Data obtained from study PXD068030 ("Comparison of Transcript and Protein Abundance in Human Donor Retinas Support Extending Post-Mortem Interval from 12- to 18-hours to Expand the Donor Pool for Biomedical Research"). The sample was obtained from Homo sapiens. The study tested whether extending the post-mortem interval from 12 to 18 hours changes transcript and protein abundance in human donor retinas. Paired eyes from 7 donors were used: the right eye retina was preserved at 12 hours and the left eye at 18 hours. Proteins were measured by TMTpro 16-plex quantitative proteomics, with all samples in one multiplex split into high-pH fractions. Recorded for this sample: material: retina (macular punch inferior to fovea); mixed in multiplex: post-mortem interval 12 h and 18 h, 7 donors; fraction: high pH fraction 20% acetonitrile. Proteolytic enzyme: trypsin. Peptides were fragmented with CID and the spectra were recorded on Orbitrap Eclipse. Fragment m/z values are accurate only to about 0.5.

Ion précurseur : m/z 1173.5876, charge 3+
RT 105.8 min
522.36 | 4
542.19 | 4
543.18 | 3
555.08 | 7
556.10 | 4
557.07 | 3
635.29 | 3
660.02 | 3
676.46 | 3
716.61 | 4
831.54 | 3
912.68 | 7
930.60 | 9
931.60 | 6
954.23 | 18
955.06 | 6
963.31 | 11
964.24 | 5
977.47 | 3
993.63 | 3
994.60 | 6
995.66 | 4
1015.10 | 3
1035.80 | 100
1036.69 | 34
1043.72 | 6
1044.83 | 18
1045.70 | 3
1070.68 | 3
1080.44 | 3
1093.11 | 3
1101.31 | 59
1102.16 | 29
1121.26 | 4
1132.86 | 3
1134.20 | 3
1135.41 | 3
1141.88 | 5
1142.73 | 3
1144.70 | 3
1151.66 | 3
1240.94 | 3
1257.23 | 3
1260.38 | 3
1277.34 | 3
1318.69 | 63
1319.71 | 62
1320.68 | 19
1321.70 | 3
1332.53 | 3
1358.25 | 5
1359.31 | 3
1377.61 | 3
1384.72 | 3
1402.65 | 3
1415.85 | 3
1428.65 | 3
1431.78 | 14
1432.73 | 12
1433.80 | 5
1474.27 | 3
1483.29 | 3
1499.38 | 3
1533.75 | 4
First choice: (tmtpro)-IGDQLVLEEDYDETYIPSEQEILEFAR
Confidence in the match: fairly high
Also possible: none
PTMs: a TMTpro tag on the N-terminus
Chemical formula: C151[13C]7H241N33[15N]2O55
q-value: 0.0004
From protein: Centrosomal protein of 164 kDa (CEP164, Q9UPV0)
Precursor neutral mass: 3517.741 Da
Peak assignments: y4 at 522.36; y5 at 635.29; b5 at 831.54; b6 at 930.60; b6+i at 931.60; b14-18^2 at 954.23; b14^2 at 963.31; b15-18^2 at 1035.80; b7 at 1043.72; b15^2 at 1044.83; b16^2 at 1101.31; y11 at 1318.69; y11+i at 1319.71; y12 at 1431.78; y12+i at 1432.73; b23^2 at 1499.38